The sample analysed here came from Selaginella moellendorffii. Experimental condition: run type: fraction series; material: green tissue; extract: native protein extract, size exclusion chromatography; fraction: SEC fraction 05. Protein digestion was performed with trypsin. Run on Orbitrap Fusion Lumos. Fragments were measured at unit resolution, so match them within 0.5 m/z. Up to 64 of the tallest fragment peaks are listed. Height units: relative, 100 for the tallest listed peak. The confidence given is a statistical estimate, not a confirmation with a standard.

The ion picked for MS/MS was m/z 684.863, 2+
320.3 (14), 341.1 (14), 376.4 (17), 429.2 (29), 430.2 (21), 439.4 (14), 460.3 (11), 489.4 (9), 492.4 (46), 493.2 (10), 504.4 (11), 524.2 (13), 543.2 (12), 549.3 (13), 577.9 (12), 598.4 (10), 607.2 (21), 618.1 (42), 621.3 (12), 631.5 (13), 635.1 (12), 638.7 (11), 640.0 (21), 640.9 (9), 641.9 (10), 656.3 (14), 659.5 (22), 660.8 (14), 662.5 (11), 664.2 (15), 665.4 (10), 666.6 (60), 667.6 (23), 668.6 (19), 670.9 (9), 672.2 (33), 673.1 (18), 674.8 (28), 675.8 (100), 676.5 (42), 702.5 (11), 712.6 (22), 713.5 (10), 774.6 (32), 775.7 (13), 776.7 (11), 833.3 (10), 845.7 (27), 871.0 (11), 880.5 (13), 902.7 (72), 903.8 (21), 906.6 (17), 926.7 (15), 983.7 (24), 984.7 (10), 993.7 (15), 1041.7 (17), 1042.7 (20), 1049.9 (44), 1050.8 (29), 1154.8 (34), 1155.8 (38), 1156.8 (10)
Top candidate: VGYFGADGLLTQK
Confidence: near certain
Mods: none; Molecular formula: C63H97N15O19; Share of listed intensity explained: 34%; Bond coverage: 8 of 12; Observed mass: 1367.711 Da; Residues the ladder does not order: V1-G2, G8-L9, T11-K13
Peak assignments:
320.3 14 b3
341.1 14 ?
376.4 17 y3
429.2 29 ?
430.2 21 ?
439.4 14 a4
460.3 11 ?
489.4 9 y4
492.4 46 ?
493.2 10 ?
504.4 11 ?
524.2 13 ?
543.2 12 ?
549.3 13 ?
577.9 12 ?
598.4 10 ?
607.2 21 y11(2+)
618.1 42 ?
621.3 12 ?
631.5 13 ?
635.1 12 ?
638.7 11 ?
640.0 21 ?
640.9 9 ?
641.9 10 ?
656.3 14 ?
659.5 22 y6
660.8 14 ?
662.5 11 ?
664.2 15 ?
665.4 10 ?
666.6 60 ?
667.6 23 ?
668.6 19 ?
670.9 9 ?
672.2 33 ?
673.1 18 ?
674.8 28 ?
675.8 100 parent-H2O(2+)
676.5 42 ?
702.5 11 ?
712.6 22 ?
713.5 10 ?
774.6 32 y7
775.7 13 y7 13C
776.7 11 ?
833.3 10 ?
845.7 27 y8
871.0 11 ?
880.5 13 b9
902.7 72 y9
903.8 21 y9 13C
906.6 17 ?
926.7 15 ?
983.7 24 ?
984.7 10 ?
993.7 15 b10
1041.7 17 ?
1042.7 20 ?
1049.9 44 y10
1050.8 29 y10 13C
1154.8 34 ?
1155.8 38 ?
1156.8 10 ?